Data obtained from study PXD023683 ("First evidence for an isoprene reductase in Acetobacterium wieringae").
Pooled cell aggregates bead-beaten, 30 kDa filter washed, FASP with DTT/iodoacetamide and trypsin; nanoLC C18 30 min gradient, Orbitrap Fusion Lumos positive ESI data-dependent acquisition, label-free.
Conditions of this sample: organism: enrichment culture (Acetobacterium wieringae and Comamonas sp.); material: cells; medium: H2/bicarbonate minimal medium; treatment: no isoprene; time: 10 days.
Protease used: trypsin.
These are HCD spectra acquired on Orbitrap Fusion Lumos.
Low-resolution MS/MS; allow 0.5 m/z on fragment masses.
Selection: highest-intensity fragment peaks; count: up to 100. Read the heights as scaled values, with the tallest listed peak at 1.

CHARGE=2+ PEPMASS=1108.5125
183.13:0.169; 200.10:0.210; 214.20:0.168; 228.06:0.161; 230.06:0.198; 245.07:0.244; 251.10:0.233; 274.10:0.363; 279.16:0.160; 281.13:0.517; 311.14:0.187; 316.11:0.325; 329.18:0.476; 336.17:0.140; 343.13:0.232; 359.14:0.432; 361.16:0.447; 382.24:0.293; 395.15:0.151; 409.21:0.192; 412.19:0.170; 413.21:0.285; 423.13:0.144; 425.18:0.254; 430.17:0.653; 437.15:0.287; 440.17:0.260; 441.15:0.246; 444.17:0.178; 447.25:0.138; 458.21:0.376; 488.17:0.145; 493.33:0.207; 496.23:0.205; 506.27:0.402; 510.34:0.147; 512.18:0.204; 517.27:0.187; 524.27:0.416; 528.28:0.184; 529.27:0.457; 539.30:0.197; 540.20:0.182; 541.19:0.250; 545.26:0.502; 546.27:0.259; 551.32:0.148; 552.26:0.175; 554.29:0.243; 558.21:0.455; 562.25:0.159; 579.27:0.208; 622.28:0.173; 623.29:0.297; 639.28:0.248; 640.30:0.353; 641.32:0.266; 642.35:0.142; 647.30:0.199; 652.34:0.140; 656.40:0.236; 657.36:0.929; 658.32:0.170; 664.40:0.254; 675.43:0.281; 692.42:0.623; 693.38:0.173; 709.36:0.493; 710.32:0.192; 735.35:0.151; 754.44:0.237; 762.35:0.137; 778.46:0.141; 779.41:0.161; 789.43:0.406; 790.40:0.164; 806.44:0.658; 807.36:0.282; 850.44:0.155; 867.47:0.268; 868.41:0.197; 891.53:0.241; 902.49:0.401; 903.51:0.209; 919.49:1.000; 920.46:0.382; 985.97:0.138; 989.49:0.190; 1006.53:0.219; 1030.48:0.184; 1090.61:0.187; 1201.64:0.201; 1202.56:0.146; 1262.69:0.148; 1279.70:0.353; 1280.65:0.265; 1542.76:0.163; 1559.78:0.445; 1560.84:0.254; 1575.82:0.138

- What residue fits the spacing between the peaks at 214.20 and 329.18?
  Here the gap is 114.98, a match for aspartate (D) with its residue mass of 115.03.

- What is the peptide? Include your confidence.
  VNDEAQPIGNYFNISTGDYV, 99%

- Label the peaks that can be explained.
  214.20 b2
281.13 y2
311.14 b3-H2O
329.18 b3
440.17 b4-H2O
458.21 b4
512.18 b5-NH3
529.27 b5
554.29 y5
623.29 y6-H2O
639.28 b6-H2O
640.30 b6-NH3
641.32 y6
642.35 y6 isotope
657.36 b6
658.32 b6 isotope
754.44 y7 or b7
850.44 b8-NH3 or y8-H2O
867.47 b8
868.41 y8
1201.64 b11
1202.56 b11 isotope
1542.76 y14-NH3
1559.78 y14
1560.84 y14 isotope
1575.82 b14